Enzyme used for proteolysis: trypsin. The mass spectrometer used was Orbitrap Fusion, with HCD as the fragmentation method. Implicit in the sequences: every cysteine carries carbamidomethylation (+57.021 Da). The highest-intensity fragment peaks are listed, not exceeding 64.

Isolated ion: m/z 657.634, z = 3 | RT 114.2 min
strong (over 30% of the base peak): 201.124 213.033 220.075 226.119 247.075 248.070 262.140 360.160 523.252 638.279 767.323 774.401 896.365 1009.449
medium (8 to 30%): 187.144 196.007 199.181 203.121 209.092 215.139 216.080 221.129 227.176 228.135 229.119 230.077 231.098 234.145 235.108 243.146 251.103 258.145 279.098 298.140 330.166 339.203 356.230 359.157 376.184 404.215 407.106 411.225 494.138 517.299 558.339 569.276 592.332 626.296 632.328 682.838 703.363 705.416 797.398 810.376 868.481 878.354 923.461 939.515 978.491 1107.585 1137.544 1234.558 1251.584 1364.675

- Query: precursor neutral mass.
  1969.880 Da, obtained as 3 × (m/z − 1.00728).

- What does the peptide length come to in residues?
  Length: 16 residues.

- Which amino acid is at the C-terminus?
  K (lysine).

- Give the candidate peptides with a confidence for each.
  SCMDILNKIEEDFNDK - 99%

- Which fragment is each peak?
  199.181: int(IL-CO)
201.124: int(DI-CO)
220.075: a2
227.176: int(IL)
228.135: int(LN)
229.119: int(DI)
230.077: int(ND)
243.146: int(NK)
247.075: int(MD)
248.070: b2
262.140: y2
356.230: int(LNK)
359.157: y3-NH3
360.160: int(MDI)
376.184: y3
407.106: int(CMD)
494.138: b4
523.252: y4
569.276: y9^2
626.296: y10^2
638.279: y5
682.838: y11^2
767.323: y6
878.354: y7-H2O
896.365: y7
1009.449: y8
1137.544: y9
1234.558: y10-NH3
1251.584: y10
1364.675: y11

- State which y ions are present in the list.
  y2, y3, y4, y5, y6, y7, y8, y9, y10 and y11.

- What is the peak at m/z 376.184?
  At m/z 376.184 the ion is y3, which denotes the last 3 residues (NDK), charge 1+.

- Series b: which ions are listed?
  b2 and b4.